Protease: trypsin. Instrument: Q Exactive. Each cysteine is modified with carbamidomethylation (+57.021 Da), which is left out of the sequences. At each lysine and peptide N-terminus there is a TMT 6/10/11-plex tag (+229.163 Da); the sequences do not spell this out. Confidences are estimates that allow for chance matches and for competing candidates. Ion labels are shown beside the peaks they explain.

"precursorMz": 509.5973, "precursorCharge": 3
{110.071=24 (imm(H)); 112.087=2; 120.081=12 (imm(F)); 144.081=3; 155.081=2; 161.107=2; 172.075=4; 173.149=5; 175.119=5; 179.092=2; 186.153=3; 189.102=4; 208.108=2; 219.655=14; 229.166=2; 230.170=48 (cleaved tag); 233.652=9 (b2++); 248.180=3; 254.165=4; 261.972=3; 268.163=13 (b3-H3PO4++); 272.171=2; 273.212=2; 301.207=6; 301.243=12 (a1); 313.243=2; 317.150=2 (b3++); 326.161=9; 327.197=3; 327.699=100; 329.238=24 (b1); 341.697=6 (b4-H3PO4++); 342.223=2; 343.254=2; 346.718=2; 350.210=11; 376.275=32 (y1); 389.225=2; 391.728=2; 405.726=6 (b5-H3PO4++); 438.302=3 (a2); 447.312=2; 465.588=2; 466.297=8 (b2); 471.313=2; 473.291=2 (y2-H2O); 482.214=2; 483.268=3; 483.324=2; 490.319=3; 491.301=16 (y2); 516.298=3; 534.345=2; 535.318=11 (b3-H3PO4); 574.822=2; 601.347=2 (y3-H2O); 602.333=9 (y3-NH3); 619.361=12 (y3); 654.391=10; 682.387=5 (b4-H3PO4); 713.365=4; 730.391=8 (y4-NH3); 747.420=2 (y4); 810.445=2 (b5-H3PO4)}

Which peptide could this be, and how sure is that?
VHS[Phospho]FQQDK - confident

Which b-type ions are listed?
b1, b2 and b3.